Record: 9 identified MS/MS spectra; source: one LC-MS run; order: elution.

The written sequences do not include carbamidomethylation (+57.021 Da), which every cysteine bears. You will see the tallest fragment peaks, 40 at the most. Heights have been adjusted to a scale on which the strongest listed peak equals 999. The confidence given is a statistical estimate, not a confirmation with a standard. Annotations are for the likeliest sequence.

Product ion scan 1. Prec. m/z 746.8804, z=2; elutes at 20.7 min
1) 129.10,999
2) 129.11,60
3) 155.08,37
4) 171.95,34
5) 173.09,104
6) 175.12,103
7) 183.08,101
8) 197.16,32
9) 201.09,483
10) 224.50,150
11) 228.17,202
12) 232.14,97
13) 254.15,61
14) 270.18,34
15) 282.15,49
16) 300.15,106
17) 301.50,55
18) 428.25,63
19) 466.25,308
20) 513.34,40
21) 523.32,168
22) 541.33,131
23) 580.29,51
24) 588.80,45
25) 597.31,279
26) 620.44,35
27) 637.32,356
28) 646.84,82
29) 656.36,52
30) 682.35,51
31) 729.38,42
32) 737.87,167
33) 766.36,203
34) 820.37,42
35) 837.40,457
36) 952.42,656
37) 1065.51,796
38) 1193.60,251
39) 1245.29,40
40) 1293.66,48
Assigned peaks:
- 129.11: immonium R
- 173.09: a(2)
- 175.12: y(1)
- 183.08: b(2)-H2O
- 201.09: b(2)
- 228.17: internal-VK
- 232.14: y(2)
- 282.15: b(3)-H2O
- 300.15: b(3)
- 428.25: b(4)
- 466.25: y(4)
- 513.34: a(5)
- 523.32: b(5)-H2O
- 541.33: b(5)
- 580.29: y(5)
- 597.31: y(11)²⁺
- 637.32: y(6)
- 646.84: y(12)²⁺
- 656.36: b(6)
- 682.35: y(13)²⁺
- 737.87: p-H2O²⁺
- 766.36: y(7)
- 820.37: y(8)-NH3
- 837.40: y(8)
- 952.42: y(9)
- 1065.51: y(10)
- 1193.60: y(11)
Best candidate: EAVKLDAEGNPHGR
Estimated confidence: 99%

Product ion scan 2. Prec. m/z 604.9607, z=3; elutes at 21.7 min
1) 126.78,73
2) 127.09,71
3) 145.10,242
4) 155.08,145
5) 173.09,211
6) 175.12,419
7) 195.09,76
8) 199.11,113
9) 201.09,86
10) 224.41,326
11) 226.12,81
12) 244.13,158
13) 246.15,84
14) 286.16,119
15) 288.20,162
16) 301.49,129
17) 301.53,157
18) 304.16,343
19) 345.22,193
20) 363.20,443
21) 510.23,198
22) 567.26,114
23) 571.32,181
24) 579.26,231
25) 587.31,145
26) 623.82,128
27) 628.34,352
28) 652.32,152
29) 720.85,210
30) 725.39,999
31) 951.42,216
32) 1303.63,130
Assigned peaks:
- 145.10: a(2)
- 155.08: b(2)-H2O
- 173.09: b(2)
- 175.12: y(1)
- 195.09: internal-HG
- 199.11: internal-PT
- 201.09: internal-AE
- 226.12: b(3)-H2O
- 244.13: b(3)
- 286.16: y(5)²⁺
- 288.20: y(2)
- 345.22: y(3)
- 363.20: y(7)²⁺
- 510.23: b(5)
- 567.26: b(6)
- 571.32: y(5)
- 623.82: y(12)²⁺
- 628.34: y(6)
- 652.32: y(13)²⁺
- 720.85: y(14)²⁺
- 725.39: y(7)
- 951.42: b(10)
- 1303.63: y(13)
Best candidate: TAAEHGPTGEHPGPEGIR
Estimated confidence: 99%

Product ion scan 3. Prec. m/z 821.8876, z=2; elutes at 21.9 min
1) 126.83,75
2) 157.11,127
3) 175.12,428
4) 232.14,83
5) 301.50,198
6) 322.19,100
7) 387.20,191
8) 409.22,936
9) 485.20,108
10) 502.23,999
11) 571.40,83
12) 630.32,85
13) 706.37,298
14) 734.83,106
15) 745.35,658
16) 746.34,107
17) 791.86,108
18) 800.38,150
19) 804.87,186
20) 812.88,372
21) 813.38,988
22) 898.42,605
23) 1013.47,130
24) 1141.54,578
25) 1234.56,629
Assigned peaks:
- 157.11: y(1)-H2O
- 175.12: y(1)
- 322.19: y(2)
- 387.20: b(3)
- 409.22: y(3)
- 485.20: b(4)-NH3
- 502.23: b(4)
- 630.32: b(5)
- 734.83: b(13)²⁺
- 745.35: b(6)
- 812.88: p-H2O²⁺
- 813.38: p-NH3²⁺
- 898.42: y(8)
- 1013.47: y(9)
- 1141.54: y(10)
- 1234.56: b(11)
Best candidate: RTEDKDTSVSDSFR
Estimated confidence: 99%

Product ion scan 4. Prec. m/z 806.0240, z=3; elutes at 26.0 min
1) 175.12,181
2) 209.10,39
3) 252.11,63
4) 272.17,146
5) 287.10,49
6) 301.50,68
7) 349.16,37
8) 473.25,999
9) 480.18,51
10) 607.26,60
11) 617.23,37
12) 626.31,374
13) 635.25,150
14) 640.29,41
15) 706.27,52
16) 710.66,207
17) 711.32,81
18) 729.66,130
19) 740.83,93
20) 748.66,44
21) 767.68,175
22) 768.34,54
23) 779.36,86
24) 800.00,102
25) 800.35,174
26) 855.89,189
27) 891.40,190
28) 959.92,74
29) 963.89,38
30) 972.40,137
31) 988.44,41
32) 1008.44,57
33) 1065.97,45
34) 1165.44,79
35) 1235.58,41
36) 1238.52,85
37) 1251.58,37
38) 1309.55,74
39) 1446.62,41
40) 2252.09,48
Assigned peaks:
- 175.12: y(1)
- 209.10: internal-HA
- 252.11: internal-GGH
- 287.10: b(4)
- 349.16: internal-PGGH
- 473.25: y(5)
- 480.18: b(7)-H2O
- 617.23: b(8)-H2O
- 626.31: y(12)²⁺
- 635.25: b(8)
- 729.66: y(23)³⁺
- 740.83: y(15)²⁺
- 748.66: y(24)³⁺
- 767.68: y(25)³⁺
- 800.00: p-H2O³⁺
- 800.35: p-NH3³⁺
- 855.89: y(17)²⁺
- 891.40: y(18)²⁺
- 959.92: y(19)²⁺
- 963.89: b(21)-NH3²⁺
- 972.40: b(21)²⁺
- 988.44: y(20)²⁺
- 1008.44: y(21)-NH3²⁺
- 1165.44: b(14)
Best candidate: DGGGPGGHATEGGDGSSYLRDPSGGR
Estimated confidence: 90%

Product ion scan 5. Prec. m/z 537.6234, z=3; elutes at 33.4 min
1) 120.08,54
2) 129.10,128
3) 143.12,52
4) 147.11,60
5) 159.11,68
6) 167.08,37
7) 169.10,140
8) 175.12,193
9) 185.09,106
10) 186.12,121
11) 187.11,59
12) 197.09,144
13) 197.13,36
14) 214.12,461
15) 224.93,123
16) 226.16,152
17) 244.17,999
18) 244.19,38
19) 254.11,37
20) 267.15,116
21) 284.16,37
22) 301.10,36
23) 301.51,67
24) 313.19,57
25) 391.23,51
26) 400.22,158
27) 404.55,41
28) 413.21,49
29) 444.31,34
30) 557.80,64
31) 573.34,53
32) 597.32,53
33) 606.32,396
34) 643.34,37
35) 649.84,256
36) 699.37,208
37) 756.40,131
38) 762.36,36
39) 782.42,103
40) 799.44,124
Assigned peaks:
- 159.11: internal-VS-CO
- 167.08: internal-SP-H2O
- 169.10: internal-VS-H2O
- 175.12: y(1)
- 185.09: internal-SP
- 186.12: a(2)
- 187.11: internal-VS
- 197.09: b(2)-NH3
- 214.12: b(2)
- 284.16: internal-VSP
- 313.19: b(3)
- 400.22: b(4)
- 413.21: internal-PSVE
- 557.80: y(9)²⁺
- 573.34: y(4)
- 597.32: y(10)-H2O²⁺
- 606.32: y(10)²⁺
- 649.84: y(11)²⁺
- 699.37: y(12)²⁺
- 756.40: y(13)²⁺
- 782.42: y(6)-NH3
- 799.44: y(6)
Best candidate: VNVSPSVEPEELRR
Estimated confidence: 99%

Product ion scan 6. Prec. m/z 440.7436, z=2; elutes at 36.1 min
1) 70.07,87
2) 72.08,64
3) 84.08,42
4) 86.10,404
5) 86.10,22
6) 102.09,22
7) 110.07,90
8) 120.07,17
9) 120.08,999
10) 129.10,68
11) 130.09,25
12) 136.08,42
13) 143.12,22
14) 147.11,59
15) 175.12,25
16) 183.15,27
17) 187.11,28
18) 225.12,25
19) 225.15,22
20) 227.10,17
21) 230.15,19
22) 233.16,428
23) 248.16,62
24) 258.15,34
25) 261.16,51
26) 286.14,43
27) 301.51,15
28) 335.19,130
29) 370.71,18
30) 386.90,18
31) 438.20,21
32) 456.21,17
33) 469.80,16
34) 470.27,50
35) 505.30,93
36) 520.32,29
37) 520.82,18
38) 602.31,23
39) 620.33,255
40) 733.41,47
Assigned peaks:
- 84.08: immonium K-NH3
- 86.10: immonium L/I
- 120.08: immonium F
- 129.10: y(1)-H2O
- 130.09: y(1)-NH3
- 147.11: y(1)
- 230.15: y(2)-H2O
- 233.16: a(2)
- 248.16: y(2)
- 258.15: internal-GIS
- 261.16: b(2)
- 286.14: internal-LDG
- 335.19: y(3)
- 505.30: y(5)
- 602.31: y(6)-H2O
- 620.33: y(6)
- 733.41: y(7)
Best candidate: FLDGISTK
Estimated confidence: 99%

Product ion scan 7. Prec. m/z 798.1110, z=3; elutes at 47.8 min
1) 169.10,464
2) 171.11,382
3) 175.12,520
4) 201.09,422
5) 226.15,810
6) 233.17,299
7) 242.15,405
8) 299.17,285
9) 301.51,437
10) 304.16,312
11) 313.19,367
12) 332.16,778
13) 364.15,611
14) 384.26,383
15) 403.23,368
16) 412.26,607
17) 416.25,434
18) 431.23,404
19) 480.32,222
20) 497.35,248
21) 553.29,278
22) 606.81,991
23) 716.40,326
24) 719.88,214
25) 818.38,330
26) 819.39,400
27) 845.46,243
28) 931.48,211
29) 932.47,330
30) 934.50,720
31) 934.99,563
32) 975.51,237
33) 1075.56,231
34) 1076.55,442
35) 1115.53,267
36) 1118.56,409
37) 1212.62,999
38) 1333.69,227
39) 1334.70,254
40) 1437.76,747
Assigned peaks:
- 171.11: b(2)
- 175.12: y(1)
- 242.15: internal-LAG
- 332.16: internal-PAY
- 384.26: a(5)
- 412.26: b(5)
- 431.23: internal-PAYV
- 553.29: y(5)
- 606.81: y(12)²⁺
- 934.50: y(18)²⁺
- 1212.62: y(12)
- 1437.76: y(14)
Best candidate: AVLAGIPAYVPKPPAPPAEGPSHR
Estimated confidence: 90%

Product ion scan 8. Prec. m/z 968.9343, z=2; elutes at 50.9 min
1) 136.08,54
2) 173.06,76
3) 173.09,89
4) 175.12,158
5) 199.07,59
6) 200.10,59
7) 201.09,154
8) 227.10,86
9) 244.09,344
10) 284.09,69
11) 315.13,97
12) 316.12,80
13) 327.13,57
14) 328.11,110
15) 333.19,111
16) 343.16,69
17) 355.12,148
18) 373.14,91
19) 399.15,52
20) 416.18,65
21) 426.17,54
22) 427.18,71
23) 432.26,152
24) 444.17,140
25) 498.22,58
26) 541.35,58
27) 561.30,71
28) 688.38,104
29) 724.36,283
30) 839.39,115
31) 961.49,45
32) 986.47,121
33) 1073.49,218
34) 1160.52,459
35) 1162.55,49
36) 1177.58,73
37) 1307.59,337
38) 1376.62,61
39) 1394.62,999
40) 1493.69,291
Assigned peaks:
- 136.08: immonium Y
- 173.06: internal-DG
- 173.09: a(2)
- 175.12: y(1)
- 201.09: b(2)
- 244.09: internal-DGA
- 316.12: b(3)
- 333.19: y(3)
- 343.16: internal-DGAV
- 355.12: b(4)-H2O
- 373.14: b(4)
- 416.18: a(5)
- 426.17: b(5)-H2O
- 432.26: y(4)
- 444.17: b(5)
- 561.30: y(5)
- 724.36: y(6)
- 839.39: y(7)
- 986.47: y(8)
- 1073.49: y(9)
- 1160.52: y(10)
- 1307.59: y(11)
- 1376.62: y(12)-H2O
- 1394.62: y(12)
- 1493.69: y(13)
Best candidate: AEDGAVSFSSFDYEVSAR
Estimated confidence: 99%

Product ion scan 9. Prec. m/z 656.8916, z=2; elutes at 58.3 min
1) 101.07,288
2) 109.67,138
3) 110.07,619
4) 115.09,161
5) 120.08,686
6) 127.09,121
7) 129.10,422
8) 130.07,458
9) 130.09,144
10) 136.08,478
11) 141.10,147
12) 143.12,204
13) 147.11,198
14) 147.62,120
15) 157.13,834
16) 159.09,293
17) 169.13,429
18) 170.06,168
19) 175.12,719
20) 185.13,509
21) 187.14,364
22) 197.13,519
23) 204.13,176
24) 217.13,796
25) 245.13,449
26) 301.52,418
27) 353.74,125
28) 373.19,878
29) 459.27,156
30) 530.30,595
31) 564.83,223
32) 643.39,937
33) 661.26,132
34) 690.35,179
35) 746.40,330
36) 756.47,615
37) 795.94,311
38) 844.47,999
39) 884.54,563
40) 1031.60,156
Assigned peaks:
- 101.07: immonium Q
- 120.08: immonium F
- 157.13: a(2)
- 175.12: y(1)
- 185.13: b(2)
- 373.19: internal-PFQ
- 459.27: y(4)
- 530.30: y(5)
- 564.83: y(10)²⁺
- 643.39: y(6)
- 756.47: y(7)
- 884.54: y(8)
- 1031.60: y(9)
Best candidate: LAPFQILAVQGR
Estimated confidence: 99%

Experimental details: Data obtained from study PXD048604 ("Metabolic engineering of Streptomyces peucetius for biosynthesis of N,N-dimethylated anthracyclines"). This sample is of Streptomyces peucetius subsp. caesius origin. Cleavage enzyme: trypsin. MS2 spectra: HCD, acquired on Q Exactive HF.